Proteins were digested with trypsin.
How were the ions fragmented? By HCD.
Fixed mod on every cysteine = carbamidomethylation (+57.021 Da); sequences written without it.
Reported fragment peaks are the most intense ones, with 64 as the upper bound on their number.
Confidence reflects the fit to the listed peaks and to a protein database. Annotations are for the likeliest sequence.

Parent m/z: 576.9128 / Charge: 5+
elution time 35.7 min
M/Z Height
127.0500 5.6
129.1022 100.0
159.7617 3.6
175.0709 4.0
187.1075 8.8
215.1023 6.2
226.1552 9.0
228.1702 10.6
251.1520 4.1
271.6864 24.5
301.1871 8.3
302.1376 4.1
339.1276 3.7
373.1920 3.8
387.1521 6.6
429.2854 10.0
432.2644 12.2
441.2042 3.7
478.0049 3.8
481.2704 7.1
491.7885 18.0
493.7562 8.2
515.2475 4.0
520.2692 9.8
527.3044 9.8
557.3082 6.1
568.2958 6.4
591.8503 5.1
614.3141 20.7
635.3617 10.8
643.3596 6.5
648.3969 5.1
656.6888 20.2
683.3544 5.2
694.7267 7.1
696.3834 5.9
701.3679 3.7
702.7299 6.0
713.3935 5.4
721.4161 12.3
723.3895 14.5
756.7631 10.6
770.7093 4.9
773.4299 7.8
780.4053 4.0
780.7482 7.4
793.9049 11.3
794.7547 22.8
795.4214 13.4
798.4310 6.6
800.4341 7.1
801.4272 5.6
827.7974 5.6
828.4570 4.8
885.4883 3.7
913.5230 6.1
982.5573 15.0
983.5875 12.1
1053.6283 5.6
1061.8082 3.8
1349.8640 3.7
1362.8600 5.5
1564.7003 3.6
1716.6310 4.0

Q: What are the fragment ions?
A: 129.1022: y(1)-H2O, 226.1552: y(2)-H2O, 228.1702: b(2), 271.6864: y(5)^2+, 301.1871: y(3), 302.1376: DVS internal, 373.1920: PKM[Oxidation] internal, 387.1521: GDVD internal, 429.2854: y(4), 432.2644: y(12)^3+, 481.2704: b(5)-H2O, 491.7885: y(9)^2+, 527.3044: y(10)^2+, 614.3141: b(6), 656.6888: y(18)^3+, 713.3935: b(7), 723.3895: y(20)^3+, 780.4053: b(22)^3+, 793.9049: b(15)^2+, 794.7547: y(22)^3+, 798.4310: y(15)^2+, 885.4883: y(8), 982.5573: y(9)

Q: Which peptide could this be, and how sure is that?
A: VKGDVDVSLPKM[Oxidation]EGDLKAPEVDIKGPK - firm, 99%

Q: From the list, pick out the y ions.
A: y3, y4, y5, y8, y9, y10, y12, y15, y18, y20 and y22.